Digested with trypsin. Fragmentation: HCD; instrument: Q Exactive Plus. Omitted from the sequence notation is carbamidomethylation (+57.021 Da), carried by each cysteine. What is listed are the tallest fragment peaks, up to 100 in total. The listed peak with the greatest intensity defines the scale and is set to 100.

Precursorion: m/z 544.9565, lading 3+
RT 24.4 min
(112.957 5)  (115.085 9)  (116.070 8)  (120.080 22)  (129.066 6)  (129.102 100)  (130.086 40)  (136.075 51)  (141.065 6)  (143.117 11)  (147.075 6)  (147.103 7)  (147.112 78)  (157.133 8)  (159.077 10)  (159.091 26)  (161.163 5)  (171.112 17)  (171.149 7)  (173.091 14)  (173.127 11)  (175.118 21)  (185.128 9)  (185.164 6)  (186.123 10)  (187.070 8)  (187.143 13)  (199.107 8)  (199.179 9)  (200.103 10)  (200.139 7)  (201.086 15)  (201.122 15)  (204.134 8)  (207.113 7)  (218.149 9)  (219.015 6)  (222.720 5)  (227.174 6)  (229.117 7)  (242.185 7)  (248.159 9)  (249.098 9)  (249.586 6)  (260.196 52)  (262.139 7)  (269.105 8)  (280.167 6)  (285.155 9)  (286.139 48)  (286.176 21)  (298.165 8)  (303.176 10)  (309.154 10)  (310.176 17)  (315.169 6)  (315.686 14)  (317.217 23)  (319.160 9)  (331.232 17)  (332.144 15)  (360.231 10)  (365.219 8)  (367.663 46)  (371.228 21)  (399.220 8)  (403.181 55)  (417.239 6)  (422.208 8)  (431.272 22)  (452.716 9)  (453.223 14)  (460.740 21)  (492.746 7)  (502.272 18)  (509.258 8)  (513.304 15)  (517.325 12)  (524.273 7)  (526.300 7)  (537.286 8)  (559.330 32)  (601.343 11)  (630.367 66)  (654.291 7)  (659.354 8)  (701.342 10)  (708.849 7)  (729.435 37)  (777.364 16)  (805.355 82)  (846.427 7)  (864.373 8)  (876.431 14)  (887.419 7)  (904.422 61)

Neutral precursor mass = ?
M = (m/z − 1.00728) × 3 = 1631.848 Da.

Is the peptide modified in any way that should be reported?
Yes. Modification(s): cyclisation to pyroglutamate on the N-terminus.

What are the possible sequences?
1) (pyro)-QHEREAAVVAQAGRK (prob. 99%)

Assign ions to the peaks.
129.102	y1-H2O
130.086	y1-NH3
147.112	y1
249.098	b2
280.167	y5^2+
315.686	y6^2+
332.144	b5^2+
360.231	y3
365.219	y7^2+
367.663	b6^2+
403.181	b7^2+
431.272	y4
452.716	b8^2+
559.330	y5
630.367	y6
729.435	y7
777.364	a7
805.355	b7
876.431	a8
904.422	b8

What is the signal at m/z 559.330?
Assignment for m/z 559.330: y5, i.e. the last 5 residues (QAGRK), charge 1+.

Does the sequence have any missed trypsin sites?
Yes, 2: after R4 and R14.

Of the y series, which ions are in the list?
y1, y3, y4, y5, y6 and y7.